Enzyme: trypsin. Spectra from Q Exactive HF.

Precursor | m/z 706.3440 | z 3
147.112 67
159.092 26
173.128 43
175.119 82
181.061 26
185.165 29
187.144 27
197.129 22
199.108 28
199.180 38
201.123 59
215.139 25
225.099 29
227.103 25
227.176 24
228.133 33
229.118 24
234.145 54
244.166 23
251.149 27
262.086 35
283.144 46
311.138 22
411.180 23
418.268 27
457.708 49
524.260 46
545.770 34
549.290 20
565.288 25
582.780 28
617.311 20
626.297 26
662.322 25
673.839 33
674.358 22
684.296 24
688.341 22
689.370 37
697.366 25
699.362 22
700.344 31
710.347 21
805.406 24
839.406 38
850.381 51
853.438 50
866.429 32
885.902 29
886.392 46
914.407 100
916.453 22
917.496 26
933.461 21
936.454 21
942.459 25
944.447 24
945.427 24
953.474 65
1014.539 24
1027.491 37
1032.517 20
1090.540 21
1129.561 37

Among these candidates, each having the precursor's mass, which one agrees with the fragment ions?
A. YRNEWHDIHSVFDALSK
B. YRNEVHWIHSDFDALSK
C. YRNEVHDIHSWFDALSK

YRNEVHDIHSWFDALSK, candidate C.

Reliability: 0.99
Annotated peaks:
- 147.112: y1
- 159.092: immonium W
- 201.123: y4-NH3^2+
- 234.145: y2
- 411.180: internal HSW
- 418.268: y4
- 457.708: b7^2+
- 524.260: internal IHSW
- 545.770: y9^2+
- 582.780: b9^2+
- 626.297: b10^2+
- 662.322: b5
- 700.344: precursor-H2O^3+
- 850.381: b13^2+
- 866.429: y7
- 885.902: b14^2+
- 914.407: b7
- 936.454: y8-NH3
- 942.459: b15^2+
- 953.474: y8
- 1027.491: b8
- 1090.540: y9